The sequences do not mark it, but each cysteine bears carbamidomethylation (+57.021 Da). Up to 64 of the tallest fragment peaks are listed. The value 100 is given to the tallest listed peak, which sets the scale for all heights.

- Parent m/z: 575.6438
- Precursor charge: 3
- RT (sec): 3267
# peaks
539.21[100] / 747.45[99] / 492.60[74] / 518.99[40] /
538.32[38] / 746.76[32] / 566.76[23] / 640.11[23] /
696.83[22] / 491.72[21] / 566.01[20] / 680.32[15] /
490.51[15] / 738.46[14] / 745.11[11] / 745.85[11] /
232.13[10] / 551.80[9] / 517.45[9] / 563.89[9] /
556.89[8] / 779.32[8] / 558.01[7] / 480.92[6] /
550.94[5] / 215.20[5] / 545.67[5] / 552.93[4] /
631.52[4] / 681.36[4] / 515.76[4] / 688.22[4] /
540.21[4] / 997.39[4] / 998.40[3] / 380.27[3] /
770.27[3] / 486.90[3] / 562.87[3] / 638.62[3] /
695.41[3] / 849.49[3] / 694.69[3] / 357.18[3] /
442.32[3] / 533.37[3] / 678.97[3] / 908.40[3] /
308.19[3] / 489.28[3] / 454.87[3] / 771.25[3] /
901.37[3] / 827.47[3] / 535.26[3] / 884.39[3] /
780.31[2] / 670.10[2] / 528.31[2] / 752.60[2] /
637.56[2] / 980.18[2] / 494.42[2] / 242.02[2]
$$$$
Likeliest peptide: ACTLELGPHQSPALPK[Label:13C(6)] (confident)
Calculated mass: 1723.9023 Da
Mass error: +4.2 ppm
Explained intensity: 31%
Source protein: FERM, ARHGEF and pleckstrin domain-containing protein 1 (Farp1, F8VPU2)
Protein positions: 417-432
Species: Mus musculus
Observed mass: 1723.910 Da
Stretches of unproven order: A1-C2, L4-L6, G7-H9, Q10-L14, P15-K16
Marked peaks: y14^2+ 747.45 | y10^2+ 518.99 | y7 746.76 | y13^2+ 696.83 | b9^2+ 490.51 | b14^2+ 738.46 | b2 232.13

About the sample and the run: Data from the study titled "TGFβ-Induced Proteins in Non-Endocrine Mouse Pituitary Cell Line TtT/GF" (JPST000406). Species: Mus musculus. Recorded for this sample: strain: TtT/GF; material: cultured cells; silac mix: vehicle (light) and SB431542 TGFβ receptor I inhibitor (heavy); fraction: fraction 16. The digest was prepared with trypsin. Tandem mass spectra were obtained on LTQ Orbitrap. Fragments were measured at unit resolution, so match them within 0.5 m/z.